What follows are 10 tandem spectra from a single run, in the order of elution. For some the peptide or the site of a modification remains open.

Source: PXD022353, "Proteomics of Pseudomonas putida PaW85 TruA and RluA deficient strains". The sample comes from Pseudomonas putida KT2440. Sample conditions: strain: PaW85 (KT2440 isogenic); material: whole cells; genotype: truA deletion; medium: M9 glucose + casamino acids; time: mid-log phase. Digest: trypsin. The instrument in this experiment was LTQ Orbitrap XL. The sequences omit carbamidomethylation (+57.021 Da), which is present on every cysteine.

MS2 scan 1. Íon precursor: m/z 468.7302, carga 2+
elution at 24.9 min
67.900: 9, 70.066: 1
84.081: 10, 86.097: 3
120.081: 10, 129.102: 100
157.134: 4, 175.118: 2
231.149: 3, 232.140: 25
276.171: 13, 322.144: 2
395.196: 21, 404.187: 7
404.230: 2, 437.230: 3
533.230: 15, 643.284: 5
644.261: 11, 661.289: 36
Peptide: FKQEGN(+0.98)GR - 0.98
Theoretical neutral mass: 935.4461 Da
Error: -0.3 ppm
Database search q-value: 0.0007
Peak annotations:
84.081  Imm-K-17
120.081  Imm-F
175.118  y1
232.140  y2
276.171  b2
322.144  y6-18^2
395.196  y7^2
404.187  y4
404.230  b3
533.230  y5
643.284  y6-18
644.261  y6-17
661.289  y6

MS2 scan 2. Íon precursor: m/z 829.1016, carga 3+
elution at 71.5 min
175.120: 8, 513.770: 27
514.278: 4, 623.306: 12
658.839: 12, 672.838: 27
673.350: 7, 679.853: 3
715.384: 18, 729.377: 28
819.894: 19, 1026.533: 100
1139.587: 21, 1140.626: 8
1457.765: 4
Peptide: RSEEESKTAGGIVLPGSAAEKPNR as its M+2 isotope - 0.60
Peak annotations:
175.120  y1
513.770  y10^2
623.306  b12^2
672.838  b13^2
729.377  b14^2
1026.533  y10
1457.765  b14

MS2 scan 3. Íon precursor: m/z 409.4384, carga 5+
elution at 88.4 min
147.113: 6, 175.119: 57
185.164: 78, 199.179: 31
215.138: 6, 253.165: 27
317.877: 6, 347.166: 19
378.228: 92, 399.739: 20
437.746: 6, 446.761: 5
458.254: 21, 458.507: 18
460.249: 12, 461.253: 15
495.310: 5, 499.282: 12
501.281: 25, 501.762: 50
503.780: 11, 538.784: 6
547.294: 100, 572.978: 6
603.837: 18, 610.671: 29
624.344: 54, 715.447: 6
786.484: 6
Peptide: LVLRPQEISNHPEVVRR as its M+1 isotope - 0.99
Theoretical neutral mass: 2041.1545 Da
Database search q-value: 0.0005
Peak annotations:
175.119  y1
185.164  a2
378.228  y6^2
446.761  y7^2
503.780  y8^2
538.784  y9-17^2
547.294  y9^2
572.978  y14^3
603.837  y10^2
610.671  y15^3

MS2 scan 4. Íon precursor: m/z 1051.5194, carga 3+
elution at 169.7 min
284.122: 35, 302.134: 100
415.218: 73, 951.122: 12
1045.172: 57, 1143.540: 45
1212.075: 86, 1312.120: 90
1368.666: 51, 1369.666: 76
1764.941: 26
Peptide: DSVIISLHCHNDRGTGIAATELGLMAGADR as its M+2 isotope - 0.30; DSVLISLHCHNDRGTGIAATELGLMAGADR as its M+2 isotope - 0.30
The sequence fits with Ile and with Leu.
Peak annotations (best match):
284.122  b3-18
302.134  b3
415.218  b4
1045.172  parent-17^3
1143.540  y22^2
1212.075  y23^2
1312.120  y25^2
1368.666  y26^2

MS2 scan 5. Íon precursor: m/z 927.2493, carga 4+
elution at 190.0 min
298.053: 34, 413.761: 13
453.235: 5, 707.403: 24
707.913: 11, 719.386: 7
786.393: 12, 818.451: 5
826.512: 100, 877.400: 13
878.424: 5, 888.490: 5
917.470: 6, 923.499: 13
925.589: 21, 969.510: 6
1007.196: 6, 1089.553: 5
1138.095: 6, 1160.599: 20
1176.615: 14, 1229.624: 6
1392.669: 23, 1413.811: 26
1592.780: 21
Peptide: QVIELVQSLNPRPGSQIESSEPEYVVPDVIVRK as its M+1 isotope - 0.35; QVIELVQSLN(+0.98)PRPGSQIESSEPEYVVPDVIVRK - 0.10; Q(+0.98)VIELVQSLNPRPGSQIESSEPEYVVPDVIVRK - 0.10
The extra dalton could be deamidation or an isotope peak.
Peak annotations (best match):
413.761  y7^2
453.235  b4-17
707.403  y12^2
826.512  y7
923.499  y16^2
925.589  y8
1138.095  b21-17^2
1413.811  y12

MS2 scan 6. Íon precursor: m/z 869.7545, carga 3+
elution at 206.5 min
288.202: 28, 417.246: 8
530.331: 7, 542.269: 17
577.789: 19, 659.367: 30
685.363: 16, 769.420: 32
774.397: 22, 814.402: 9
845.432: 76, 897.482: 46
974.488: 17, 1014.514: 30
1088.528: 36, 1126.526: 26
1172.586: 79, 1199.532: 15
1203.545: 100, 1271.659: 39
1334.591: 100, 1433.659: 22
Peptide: SREALQESLSAVMDNEADELELR as its M+2 isotope - 0.99
Theoretical neutral mass: 2604.2337 Da
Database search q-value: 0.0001
Peak annotations:
288.202  y2
417.246  y3
530.331  y4
542.269  b10-18^2
577.789  b11-18^2
659.367  y5
685.363  b6
774.397  y6
814.402  b7
845.432  y7
974.488  y8
1014.514  b9
1088.528  y9
1172.586  b11
1203.545  y10
1271.659  b12
1334.591  y11
1433.659  y12

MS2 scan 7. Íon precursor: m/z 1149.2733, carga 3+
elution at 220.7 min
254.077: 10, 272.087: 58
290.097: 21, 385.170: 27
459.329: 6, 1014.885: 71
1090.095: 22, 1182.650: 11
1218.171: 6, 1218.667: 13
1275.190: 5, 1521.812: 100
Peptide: DSSIPFSYLAGKPEPVGYSHDIQLAVVDALKK as its M+1 isotope - 0.60
Peak annotations:
272.087  b3-18
290.097  b3
385.170  b4-18
459.329  y4
1090.095  y20^2
1182.650  y22^2
1218.171  y23^2
1218.667  y23^2 iso1
1521.812  y28^2

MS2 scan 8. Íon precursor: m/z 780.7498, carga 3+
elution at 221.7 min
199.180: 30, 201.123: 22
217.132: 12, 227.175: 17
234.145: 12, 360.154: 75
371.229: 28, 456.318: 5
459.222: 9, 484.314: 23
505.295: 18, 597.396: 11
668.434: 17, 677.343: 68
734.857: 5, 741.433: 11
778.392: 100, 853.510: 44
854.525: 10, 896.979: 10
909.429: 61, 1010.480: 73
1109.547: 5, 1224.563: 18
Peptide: LLSGLLAGQP(+15.99)FDVTMTGDASLSK as its M+3 isotope - 0.90
Theoretical neutral mass: 2336.1934 Da
Peak annotations:
199.180  a2
201.123  internal-LS
227.175  b2
234.145  y2
371.229  b4
456.318  a5
484.314  b5
505.295  y5
597.396  b6
668.434  b7
677.343  y7
778.392  y8
853.510  b9
909.429  y9
1010.480  y10
1109.547  y11
1224.563  y12

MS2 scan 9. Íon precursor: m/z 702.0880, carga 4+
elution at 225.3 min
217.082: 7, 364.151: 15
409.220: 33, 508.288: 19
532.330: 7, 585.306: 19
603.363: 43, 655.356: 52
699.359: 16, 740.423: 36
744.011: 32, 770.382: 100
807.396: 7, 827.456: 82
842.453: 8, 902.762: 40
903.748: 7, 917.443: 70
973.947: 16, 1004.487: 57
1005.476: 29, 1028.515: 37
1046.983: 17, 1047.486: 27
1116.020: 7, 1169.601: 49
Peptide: VSEFIHFACTSEDIN(+0.98)NLSHALMLR - 0.50; VSEFIHFACTSEDINN(+0.98)LSHALMLR - 0.35
Too few site-determining ions to place the modification firmly.
Peak annotations (best match):
217.082  internal-SE
364.151  internal-SEF
409.220  internal-LSHA
532.330  y4
585.306  y10^2
603.363  y5
699.359  y12^2
740.423  y6
744.011  y19^3
807.396  y14^2
827.456  y7
902.762  y23^3
1046.983  y18^2
1047.486  y18^2 iso1
1169.601  y10

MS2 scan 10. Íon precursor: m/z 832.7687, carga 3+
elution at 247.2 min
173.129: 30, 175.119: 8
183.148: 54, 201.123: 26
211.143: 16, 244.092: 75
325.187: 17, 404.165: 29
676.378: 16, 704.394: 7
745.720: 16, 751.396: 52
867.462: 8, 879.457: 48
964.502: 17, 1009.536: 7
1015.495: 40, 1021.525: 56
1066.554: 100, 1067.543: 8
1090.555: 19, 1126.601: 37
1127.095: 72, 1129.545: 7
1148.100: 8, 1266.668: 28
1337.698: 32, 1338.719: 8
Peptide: DQPLNGLFCLASLGAAHEALLER as its M+1 isotope - 0.90
Theoretical neutral mass: 2494.2638 Da
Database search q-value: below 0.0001
Peak annotations:
173.129  internal-SL-28
175.119  y1
183.148  internal-PL-28
201.123  internal-SL
211.143  internal-PL
244.092  b2
325.187  internal-PLN
751.396  y21^3
867.462  y7
879.457  y16^2
964.502  y18^2
1009.536  y9
1021.525  y19^2
1066.554  y10
1126.601  y21^2
1127.095  y21^2 iso1
1266.668  y12
1337.698  y13